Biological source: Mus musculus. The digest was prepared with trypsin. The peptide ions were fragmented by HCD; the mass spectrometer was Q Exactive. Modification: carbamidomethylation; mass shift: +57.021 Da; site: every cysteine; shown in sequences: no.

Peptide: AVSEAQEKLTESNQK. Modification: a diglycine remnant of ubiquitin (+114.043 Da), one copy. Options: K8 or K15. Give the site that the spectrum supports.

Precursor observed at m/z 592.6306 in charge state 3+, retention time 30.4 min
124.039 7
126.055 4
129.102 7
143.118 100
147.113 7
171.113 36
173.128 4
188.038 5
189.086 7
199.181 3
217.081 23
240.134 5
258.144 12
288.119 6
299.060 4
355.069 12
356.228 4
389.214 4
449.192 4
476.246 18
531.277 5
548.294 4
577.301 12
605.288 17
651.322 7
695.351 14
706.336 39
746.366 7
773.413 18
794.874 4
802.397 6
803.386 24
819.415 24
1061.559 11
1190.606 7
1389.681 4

The modification is located at K8, i.e. AVSEAQEK(gg)LTESNQK. With the modification on K8 there is a fit to y(4) at 476.246, y(6) at 706.336 and y(7) at 819.415; with it on K15 there is not.

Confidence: high, 99%
Fragment annotation: 129.10 = y(1)-18 | 143.12 = a(2) | 147.11 = y(1) | 171.11 = b(2) | 189.09 = SE-28 internal | 217.08 = SE internal | 240.13 = b(3)-18 | 258.14 = b(3) | 288.12 = SEA internal | 356.23 = K(gg)L internal | 389.21 = y(3) | 476.25 = y(4) | 531.28 = y(8)(2+) | 577.30 = b(10)-18(2+) | 605.29 = y(5) | 651.32 = y(10)-17(2+) | 695.35 = y(11)(2+) | 706.34 = y(6) | 794.87 = y(13)-17(2+) | 802.40 = y(7)-17 | 803.39 = y(13)(2+) | 819.42 = y(7) | 1061.56 = y(8) | 1190.61 = y(9)